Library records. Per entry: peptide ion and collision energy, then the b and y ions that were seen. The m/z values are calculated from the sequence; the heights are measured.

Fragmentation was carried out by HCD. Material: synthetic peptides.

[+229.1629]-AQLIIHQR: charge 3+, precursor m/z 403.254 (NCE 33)
175.1190 | 210 [y1]
220.6219 | 290 [y3^2+]
277.1639 | 110 [y4^2+]
301.2073 | 130 [b1]
303.1775 | 220 [y2]
333.7059 | 20 [y5^2+]
429.2659 | 999 [b2]
440.2365 | 739 [y3]
542.3500 | 929 [b3]
553.3205 | 789 [y4]
655.4340 | 320 [b4]
666.4045 | 140 [y5]
768.5181 | 50 [b5]
779.4886 | 20 [y6]

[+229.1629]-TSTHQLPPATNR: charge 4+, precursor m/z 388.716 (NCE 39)
175.1190 | 340 [y1]
279.6534 | 10 [y5^2+]
289.1619 | 100 [y2]
328.6819 | 130 [b4^2+]
390.2096 | 270 [y3]
392.7112 | 999 [b5^2+]
418.2499 | 40 [b2]
449.2532 | 310 [b6^2+]
461.2467 | 200 [y4]
497.7796 | 20 [b7^2+]
519.2976 | 20 [b3]
558.2994 | 160 [y5]
655.3522 | 20 [y6]
656.3565 | 220 [b4]
784.4151 | 30 [b5]

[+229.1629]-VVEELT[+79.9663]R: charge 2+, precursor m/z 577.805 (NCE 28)
175.1190 | 889 [y1]
329.2386 | 589 [b1]
428.3070 | 220 [b2]
469.2170 | 50 [y3]
557.3496 | 759 [b3]
686.3922 | 999 [b4]
799.4763 | 310 [b5]

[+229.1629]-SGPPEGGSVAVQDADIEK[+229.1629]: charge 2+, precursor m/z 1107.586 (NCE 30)
317.2022 | 380 [b1]
374.2237 | 490 [b2]
376.2757 | 729 [y1]
471.2765 | 180 [b3]
505.3183 | 400 [y2]
618.4024 | 999 [y3]
697.3718 | 529 [b5]
733.4293 | 230 [y4]
754.3933 | 150 [b6]
804.4664 | 849 [y5]
811.4147 | 120 [b7]
872.4517 | 20 [y15^2+]
898.4468 | 230 [b8]
919.4934 | 310 [y6]
920.9781 | 599 [y16^2+]
949.4889 | 180 [y17^2+]
997.5152 | 400 [b9]
1047.5520 | 400 [y7]
1068.5522 | 470 [b10]
1146.6204 | 330 [y8]
1167.6207 | 420 [b11]
1217.6575 | 509 [y9]
1295.6793 | 180 [b12]
1316.7260 | 120 [y10]
1403.7579 | 90 [y11]
1410.7063 | 689 [b13]
1460.7794 | 110 [y12]
1481.7434 | 90 [b14]
1517.8009 | 450 [y13]
1596.7703 | 659 [b15]
1646.8435 | 50 [y14]
1709.8544 | 120 [b16]
1743.8962 | 190 [y15]
1838.8970 | 180 [b17]
1840.9490 | 150 [y16]
1897.9705 | 140 [y17]

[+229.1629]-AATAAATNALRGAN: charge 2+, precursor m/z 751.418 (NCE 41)
133.0608 | 90 [y1]
204.0979 | 10 [y2]
261.1194 | 20 [y3]
301.2073 | 999 [b1]
372.2444 | 669 [b2]
417.2205 | 130 [y4]
473.2921 | 519 [b3]
530.3045 | 80 [y5]
544.3292 | 619 [b4]
601.3416 | 130 [y6]
615.3663 | 779 [b5]
621.3618 | 140 [b11^2+]
649.8726 | 30 [b12^2+]
685.3911 | 80 [b13^2+]
686.4034 | 589 [b6]
715.3846 | 50 [y7]
787.4511 | 230 [b7]
816.4323 | 90 [y8]
887.4694 | 100 [y9]
901.4941 | 190 [b8]
958.5065 | 130 [y10]
972.5312 | 150 [b9]
1029.5436 | 140 [y11]
1085.6152 | 60 [b10]
1130.5913 | 140 [y12]
1201.6284 | 160 [y13]

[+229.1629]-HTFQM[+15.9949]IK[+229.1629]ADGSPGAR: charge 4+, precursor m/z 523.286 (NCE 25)
175.1190 | 51 [y1]
200.6188 | 76 [y4^2+]
234.6420 | 38 [b2^2+]
303.1775 | 13 [y3]
308.1762 | 101 [b3^2+]
367.2291 | 89 [b1]
372.2055 | 506 [b4^2+]
400.2303 | 215 [y4]
445.7232 | 557 [b5^2+]
449.9132 | 13 [y11^3+]
454.2652 | 480 [b7^3+]
468.2768 | 177 [b2]
477.9443 | 177 [b8^3+]
487.2623 | 101 [y5]
492.5995 | 190 [y12^3+]
502.2653 | 152 [b6^2+]
516.2866 | 316 [b9^3+]
535.2938 | 89 [b10^3+]
541.6223 | 51 [y13^3+]
544.3065 | 999 [y9^2+]
564.3044 | 63 [b11^3+]
575.3048 | 25 [y14^3+]
600.8485 | 506 [y10^2+]
615.3452 | 278 [b3]
659.3107 | 177 [y7]
674.3662 | 519 [y11^2+]
730.3478 | 253 [y8]
738.3955 | 266 [y12^2+]
743.4038 | 63 [b4]
845.9530 | 25 [b11^2+]
890.4392 | 13 [b5]

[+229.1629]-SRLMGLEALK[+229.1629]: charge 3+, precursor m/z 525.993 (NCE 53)
237.1553 | 519 [b2^2+]
293.6974 | 38 [b3^2+]
317.2022 | 346 [b1]
345.2234 | 154 [y4^2+]
359.2176 | 77 [b4^2+]
376.2757 | 999 [y1]
387.7283 | 230 [b5^2+]
430.2762 | 500 [y6^2+]
444.2704 | 77 [b6^2+]
473.3033 | 173 [b2]
489.3598 | 327 [y2]
495.7964 | 19 [y7^2+]
508.7917 | 154 [b7^2+]
560.3969 | 173 [y3]
586.3874 | 58 [b3]
630.3890 | 19 [y9^2+]
689.4395 | 115 [y4]
717.4279 | 58 [b4]
774.4493 | 192 [b5]
859.5450 | 288 [y6]
887.5334 | 96 [b6]
990.5855 | 38 [y7]
1016.5760 | 211 [b7]

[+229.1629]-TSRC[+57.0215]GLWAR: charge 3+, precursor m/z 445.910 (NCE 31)
175.1190 | 999 [y1]
216.6213 | 40 [y3^2+]
246.1561 | 90 [y2]
287.6791 | 500 [b3^2+]
331.2179 | 80 [b1]
381.6894 | 50 [y6^2+]
396.2052 | 60 [b5^2+]
418.2499 | 180 [b2]
432.2354 | 470 [y3]
452.7473 | 160 [b6^2+]
545.3195 | 220 [y4]
545.7869 | 470 [b7^2+]
581.3055 | 330 [b8^2+]
602.3409 | 280 [y5]
762.3716 | 150 [y6]
904.4872 | 40 [b6]

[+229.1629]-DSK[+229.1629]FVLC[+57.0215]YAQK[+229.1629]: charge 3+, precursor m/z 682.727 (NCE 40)
345.1971 | 659 [b1]
376.2757 | 809 [y1]
395.2472 | 250 [b3^2+]
432.2292 | 60 [b2]
468.7814 | 440 [b4^2+]
504.3343 | 999 [y2]
518.3156 | 569 [b5^2+]
574.8576 | 420 [b6^2+]
575.3714 | 579 [y3]
654.8729 | 340 [b7^2+]
736.4046 | 150 [b8^2+]
738.4348 | 300 [y4]
789.4871 | 80 [b3]
851.4918 | 160 [y10^2+]
898.4654 | 350 [y5]
936.5555 | 190 [b4]
1011.5494 | 250 [y6]
1035.6239 | 100 [b5]
1110.6179 | 100 [y7]
1148.7080 | 120 [b6]

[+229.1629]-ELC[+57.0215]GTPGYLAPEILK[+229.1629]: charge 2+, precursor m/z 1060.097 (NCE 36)
359.2128 | 390 [b1]
376.2757 | 460 [y1]
472.2969 | 250 [b2]
489.3598 | 300 [y2]
602.4438 | 220 [y3]
632.3275 | 220 [b3]
689.3490 | 270 [b4]
731.4865 | 30 [y4]
790.3967 | 729 [b5]
828.5392 | 999 [y5]
899.5764 | 340 [y6]
944.4709 | 130 [b7]
1012.6604 | 170 [y7]
1107.5342 | 260 [b8]
1175.7238 | 50 [y8]
1220.6183 | 250 [b9]
1232.7452 | 50 [y9]
1291.6554 | 270 [b10]
1329.7980 | 430 [y10]
1430.8456 | 30 [y11]
1487.8671 | 40 [y12]
1517.7507 | 60 [b12]
1630.8348 | 40 [b13]
1647.8977 | 40 [y13]
1743.9188 | 30 [b14]
1760.9818 | 20 [y14]

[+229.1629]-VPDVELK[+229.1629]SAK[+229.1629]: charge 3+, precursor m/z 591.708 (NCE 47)
329.2386 | 999 [b1]
376.2757 | 360 [y1]
426.2914 | 10 [b2]
446.3050 | 70 [y4^2+]
447.3128 | 210 [y2]
502.8470 | 120 [y5^2+]
534.3448 | 400 [y3]
541.3184 | 290 [b3]
567.3683 | 40 [y6^2+]
616.9026 | 130 [y7^2+]
640.3867 | 40 [b4]
674.4160 | 40 [y8^2+]
722.9424 | 200 [y9^2+]
769.4293 | 80 [b5]
882.5134 | 20 [b6]
891.6028 | 40 [y4]
1004.6868 | 20 [y5]

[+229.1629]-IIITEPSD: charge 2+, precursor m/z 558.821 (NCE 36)
221.0768 | 330 [y2]
318.1296 | 999 [y3]
343.2543 | 689 [b1]
456.3383 | 979 [b2]
569.4224 | 739 [b3]
670.4701 | 599 [b4]
799.5127 | 709 [b5]

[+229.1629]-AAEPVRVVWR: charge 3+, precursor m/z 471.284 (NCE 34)
175.1190 | 360 [y1]
301.2073 | 80 [b1]
358.2217 | 30 [y5^2+]
361.1983 | 80 [y2]
372.2444 | 220 [b2]
427.2583 | 170 [b6^2+]
456.2823 | 879 [y7^2+]
460.2667 | 140 [y3]
476.7925 | 90 [b7^2+]
501.2870 | 999 [b3]
526.3267 | 190 [b8^2+]
556.3222 | 40 [y9^2+]
559.3351 | 180 [y4]
598.3398 | 40 [b4]
619.3664 | 120 [b9^2+]
697.4082 | 40 [b5]
715.4362 | 10 [y5]

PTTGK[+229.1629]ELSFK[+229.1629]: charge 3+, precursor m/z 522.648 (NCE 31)
199.1077 | 200 [b2]
300.1554 | 20 [b3]
357.7210 | 170 [b5^2+]
376.2757 | 200 [y1]
422.2423 | 200 [b6^2+]
478.7843 | 130 [b7^2+]
595.8346 | 10 [b9^2+]
605.3840 | 80 [y6^2+]
610.3762 | 809 [y3]
633.8947 | 390 [y7^2+]
684.4186 | 999 [y8^2+]
714.4348 | 10 [b5]
723.4603 | 220 [y4]
734.9424 | 659 [y9^2+]
843.4774 | 20 [b6]
852.5028 | 130 [y5]